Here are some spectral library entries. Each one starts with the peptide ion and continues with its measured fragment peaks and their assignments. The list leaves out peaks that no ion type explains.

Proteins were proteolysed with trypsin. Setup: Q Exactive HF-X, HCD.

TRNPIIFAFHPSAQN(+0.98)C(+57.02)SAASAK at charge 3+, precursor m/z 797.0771
110.0730 100 H immonium
120.0826 28 F immonium
129.1040 21 y1-H2O
130.0880 10 y1-NH3
147.1147 25 y1
185.0943 5 PS internal
200.1420 9 y2-H2O
218.1526 16 y2
235.1212 5 HP internal
241.1329 6 b2-NH3
258.1576 6 b2
305.1858 17 y3
372.2030 6 b3
376.2245 9 y4
421.7555 6 b7++
457.2737 12 b8++
534.2984 5 y6
596.7748 42 y12++
599.3395 37 b10++
656.3026 5 y13-H2O++
665.3044 11 y13++
691.3824 5 b12++
694.3274 21 y7
695.4302 8 b6
790.9273 11 b14++
791.0756 16 p-H2O+++
791.4137 26 p-H2O+++ M+1
809.3555 14 y8
842.5004 8 b7
848.4404 15 b15++
913.5423 20 b8
937.4282 6 y9
1007.4938 11 b18++
1043.0078 9 b19++
1060.6077 66 b9
1066.5422 5 y20++
1095.4866 11 y11
1122.0480 5 b21++
1192.5443 73 y12
1197.6682 36 b10
Posterior probability: 0.99